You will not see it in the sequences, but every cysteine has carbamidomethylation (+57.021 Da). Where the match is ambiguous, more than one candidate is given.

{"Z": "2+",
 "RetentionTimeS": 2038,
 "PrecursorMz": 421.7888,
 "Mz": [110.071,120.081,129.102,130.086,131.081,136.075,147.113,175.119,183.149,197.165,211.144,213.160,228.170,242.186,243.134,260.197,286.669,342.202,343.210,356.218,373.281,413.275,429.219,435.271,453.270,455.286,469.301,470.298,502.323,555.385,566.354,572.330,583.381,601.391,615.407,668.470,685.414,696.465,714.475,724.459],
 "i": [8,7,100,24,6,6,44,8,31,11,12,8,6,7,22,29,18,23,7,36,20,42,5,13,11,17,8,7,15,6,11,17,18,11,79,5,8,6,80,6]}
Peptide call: KVLELLK (confident)
PTMs: none | Elemental formula: C40H75N9O10 | Calculated mass: 841.5637 Da | Precursor mass error: -0.8 ppm | Bonds covered: 6 of 6 | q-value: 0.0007 | Measured neutral mass: 841.563 Da | Order not shown by the fragments: none
Fragment assignments:
147.113 → y1 +K
260.197 → y2 +L
373.281 → y3 +L
502.323 → y4 +E
615.407 → y5 +L
714.475 → y6 +V
228.170 → b2 +KV
470.298 → b4 +LE
583.381 → b5 +L
696.465 → b6 +L
129.102 → y1-H2O
130.086 → y1-NH3
242.186 → y2-H2O
211.144 → b2-NH3
453.270 → b4-NH3
566.354 → b5-NH3
555.385 → a5
668.470 → a6
413.275 → precursor-NH3++
213.160 → VL internal
243.134 → LE internal
342.202 → VLE internal
356.218 → LEL internal
455.286 → VLEL internal
469.301 → LELL internal

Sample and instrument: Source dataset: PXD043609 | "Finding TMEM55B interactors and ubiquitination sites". The sample analysed here came from Homo sapiens. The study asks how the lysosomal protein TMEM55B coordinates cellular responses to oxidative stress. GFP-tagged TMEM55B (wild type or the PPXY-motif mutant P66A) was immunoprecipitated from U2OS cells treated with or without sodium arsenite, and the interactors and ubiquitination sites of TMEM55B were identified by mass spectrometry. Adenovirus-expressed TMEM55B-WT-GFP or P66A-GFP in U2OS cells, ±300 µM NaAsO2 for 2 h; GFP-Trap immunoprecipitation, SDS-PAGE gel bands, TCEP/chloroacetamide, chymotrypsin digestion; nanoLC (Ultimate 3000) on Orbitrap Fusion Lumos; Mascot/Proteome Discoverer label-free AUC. Conditions of this sample: strain: U2OS; material: cells; genotype: overexpression of TMEM55B-GFP; extract: GFP immunoprecipitation, gel bands. MS2 spectra: HCD, acquired on Orbitrap Fusion Lumos.